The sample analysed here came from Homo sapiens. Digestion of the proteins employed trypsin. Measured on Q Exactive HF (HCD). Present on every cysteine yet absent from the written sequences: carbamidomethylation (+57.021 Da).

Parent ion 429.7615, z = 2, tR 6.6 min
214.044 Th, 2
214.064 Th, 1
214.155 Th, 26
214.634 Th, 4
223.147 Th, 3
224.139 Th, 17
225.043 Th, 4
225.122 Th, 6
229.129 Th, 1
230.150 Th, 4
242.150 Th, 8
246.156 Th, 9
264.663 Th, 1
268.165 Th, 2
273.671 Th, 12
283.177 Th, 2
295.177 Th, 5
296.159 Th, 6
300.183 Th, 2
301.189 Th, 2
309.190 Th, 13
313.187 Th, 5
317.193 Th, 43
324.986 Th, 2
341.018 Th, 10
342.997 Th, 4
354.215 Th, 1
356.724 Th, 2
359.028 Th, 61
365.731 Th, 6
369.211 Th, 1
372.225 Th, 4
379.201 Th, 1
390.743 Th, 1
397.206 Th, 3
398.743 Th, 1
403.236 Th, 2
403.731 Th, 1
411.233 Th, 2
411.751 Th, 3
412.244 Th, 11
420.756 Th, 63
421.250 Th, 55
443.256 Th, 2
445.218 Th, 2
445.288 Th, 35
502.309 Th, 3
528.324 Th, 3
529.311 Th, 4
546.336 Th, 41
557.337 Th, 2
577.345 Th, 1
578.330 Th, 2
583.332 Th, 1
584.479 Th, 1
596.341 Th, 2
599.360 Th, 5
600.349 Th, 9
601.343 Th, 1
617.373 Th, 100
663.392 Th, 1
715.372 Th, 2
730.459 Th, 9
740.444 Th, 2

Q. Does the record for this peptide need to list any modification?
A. Nope.

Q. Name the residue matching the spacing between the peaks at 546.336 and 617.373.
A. The step is 71.037; alanine (A) has residue mass 71.037 and matches it.

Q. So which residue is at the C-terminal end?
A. R (arginine).

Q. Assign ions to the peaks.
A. 246.156: y2+ +AR, 317.193: y3+ +A, 445.288: y4+ +K, 223.147: y4++, 546.336: y5+ +T, 273.671: y5++, 617.373: y6+ +A, 309.190: y6++, 730.459: y7+ +L, 365.731: y7++, 242.150: b2+ +QL, 313.187: b3+ +A, 229.129: y2-NH3+, 214.634: y4-NH3++, 528.324: y5-H2O+, 529.311: y5-NH3+, 264.663: y5-H2O++, 599.360: y6-H2O+, 600.349: y6-NH3+, 300.183: y6-H2O++, 356.724: y7-H2O++, 224.139: b2-H2O+, 225.122: b2-NH3+, 295.177: b3-H2O+, 296.159: b3-NH3+, 397.206: b4-NH3+, 596.341: b6-NH3+, 214.155: a2+, 420.756: prec-H2O++, 421.250: prec-NH3++, 230.150: internal-TK, 283.177: internal-ATK-H2O, 301.189: internal-ATK, 372.225: internal-ATKA

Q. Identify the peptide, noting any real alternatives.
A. QLATKAAR (firm)